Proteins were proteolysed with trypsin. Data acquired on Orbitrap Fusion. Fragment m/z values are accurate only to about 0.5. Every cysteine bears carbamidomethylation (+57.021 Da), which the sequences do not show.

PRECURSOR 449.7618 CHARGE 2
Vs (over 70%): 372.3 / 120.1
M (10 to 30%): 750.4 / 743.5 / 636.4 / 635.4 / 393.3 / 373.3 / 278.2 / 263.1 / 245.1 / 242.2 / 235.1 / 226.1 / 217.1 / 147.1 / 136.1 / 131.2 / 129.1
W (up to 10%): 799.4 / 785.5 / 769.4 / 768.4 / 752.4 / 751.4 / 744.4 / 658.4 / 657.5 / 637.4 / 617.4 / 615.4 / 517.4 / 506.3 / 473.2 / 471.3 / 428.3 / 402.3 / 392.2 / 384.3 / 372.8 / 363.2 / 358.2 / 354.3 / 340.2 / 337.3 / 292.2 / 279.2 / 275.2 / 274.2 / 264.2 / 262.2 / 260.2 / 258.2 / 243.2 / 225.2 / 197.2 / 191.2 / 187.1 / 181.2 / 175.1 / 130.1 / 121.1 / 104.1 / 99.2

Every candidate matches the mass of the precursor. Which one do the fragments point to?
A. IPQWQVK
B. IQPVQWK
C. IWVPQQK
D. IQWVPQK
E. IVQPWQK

Best fit: D
Number of matched b and y ions: 4 for A, 6 for B, 5 for C, 10 for D and 6 for E.

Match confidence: confident, 99%
Annotated peaks:
* 129.1 = y1-H2O
* 147.1 = y1
* 225.2 = b2-NH3
* 242.2 = b2
* 258.2 = y2-NH3
* 354.3 = y3-H2O
* 372.3 = y3
* 393.3 = y6²⁺
* 428.3 = b3
* 471.3 = y4
* 657.5 = y5
* 658.4 = y5 iso1
* 768.4 = y6-NH3
* 785.5 = y6